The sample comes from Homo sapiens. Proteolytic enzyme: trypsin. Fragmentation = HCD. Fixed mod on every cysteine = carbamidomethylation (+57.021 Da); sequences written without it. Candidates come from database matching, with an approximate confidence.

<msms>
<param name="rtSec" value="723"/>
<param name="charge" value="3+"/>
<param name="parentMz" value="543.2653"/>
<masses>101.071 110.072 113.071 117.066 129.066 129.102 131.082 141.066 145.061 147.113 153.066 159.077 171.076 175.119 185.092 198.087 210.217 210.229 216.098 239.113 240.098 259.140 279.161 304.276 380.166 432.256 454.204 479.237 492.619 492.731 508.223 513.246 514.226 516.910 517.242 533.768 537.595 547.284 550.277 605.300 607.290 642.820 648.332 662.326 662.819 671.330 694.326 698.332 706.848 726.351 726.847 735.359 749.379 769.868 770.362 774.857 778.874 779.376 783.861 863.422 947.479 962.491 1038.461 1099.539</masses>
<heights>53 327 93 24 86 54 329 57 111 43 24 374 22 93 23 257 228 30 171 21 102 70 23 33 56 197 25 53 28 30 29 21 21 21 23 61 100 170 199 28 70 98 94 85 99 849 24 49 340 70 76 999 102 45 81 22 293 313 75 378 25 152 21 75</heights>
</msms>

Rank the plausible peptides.
ASGAGGQHVNTTDSAVR
Certainty: high
Other candidates: none

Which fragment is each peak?
101.07 (immonium Q), 110.07 (immonium H), 117.07 (int. SG-CO), 129.07 (int. GA), 131.08 (a2+), 141.07 (b2-H2O+), 145.06 (int. SG), 159.08 (b2+), 175.12 (y1+), 198.09 (b3-H2O+), 216.10 (b3+), 380.17 (int. GGQH), 432.26 (y4+), 479.24 (int. QHVN), 547.28 (y5+), 550.28 (y10++), 605.30 (y11-H2O++), 642.82 (y12++), 648.33 (y6+), 662.33 (y13-H2O++), 662.82 (y13-NH3++), 671.33 (y13++), 698.33 (y14-NH3++), 706.85 (y14++), 726.35 (y15-H2O++), 726.85 (y15-NH3++), 735.36 (y15++), 749.38 (y7+), 769.87 (y16-H2O++), 770.36 (y16-NH3++), 778.87 (y16++), 779.38 (y16++ M+1), 863.42 (y8+), 962.49 (y9+)

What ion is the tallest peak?
The peak at m/z 735.359 is the ion y15++, which here means the last 15 residues (GAGGQHVNTTDSAVR), charge 2+.

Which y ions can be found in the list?
y1, y4, y5, y6, y7, y8, y9, y10, y12, y13, y14, y15 and y16.